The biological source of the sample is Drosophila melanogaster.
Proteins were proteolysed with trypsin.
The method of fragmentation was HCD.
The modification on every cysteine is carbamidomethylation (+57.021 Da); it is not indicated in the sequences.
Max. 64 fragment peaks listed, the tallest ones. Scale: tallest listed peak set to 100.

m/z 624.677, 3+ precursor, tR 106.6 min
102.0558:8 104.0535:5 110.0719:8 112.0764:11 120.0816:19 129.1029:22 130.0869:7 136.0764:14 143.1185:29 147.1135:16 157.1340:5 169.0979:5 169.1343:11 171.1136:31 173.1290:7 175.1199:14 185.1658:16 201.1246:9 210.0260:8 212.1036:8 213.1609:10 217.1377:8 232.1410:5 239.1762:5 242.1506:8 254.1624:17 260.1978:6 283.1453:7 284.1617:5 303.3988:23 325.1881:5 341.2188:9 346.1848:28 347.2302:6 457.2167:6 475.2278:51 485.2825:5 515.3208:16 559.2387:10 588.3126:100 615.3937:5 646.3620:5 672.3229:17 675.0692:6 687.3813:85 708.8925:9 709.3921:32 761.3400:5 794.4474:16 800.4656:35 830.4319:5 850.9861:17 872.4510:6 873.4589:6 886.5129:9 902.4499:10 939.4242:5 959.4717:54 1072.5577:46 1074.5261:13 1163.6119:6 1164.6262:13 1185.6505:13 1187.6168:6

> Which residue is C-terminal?
Arginine, written R.

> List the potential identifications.
LSTVKDADEILVLENGR
Confidence: 99%

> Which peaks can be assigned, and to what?
ion	m/z
imm E	102.06
a2	173.13
y1	175.12
internal LV-CO	185.17
b2	201.12
internal LV	213.16
y2	232.14
b3-H2O	284.16
y3	346.18
y4-H2O	457.22
y4	475.23
y5	588.31
y6	687.38
y7	800.47
b8	830.43
b9	959.47
b10	1072.56
b11	1185.65

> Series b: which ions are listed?
b2, b8, b9, b10 and b11.

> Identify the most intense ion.
Identity of m/z 588.3126: y5 - the last 5 residues (LENGR), charge 1+.

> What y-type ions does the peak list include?
y1, y2, y3, y4, y5, y6 and y7.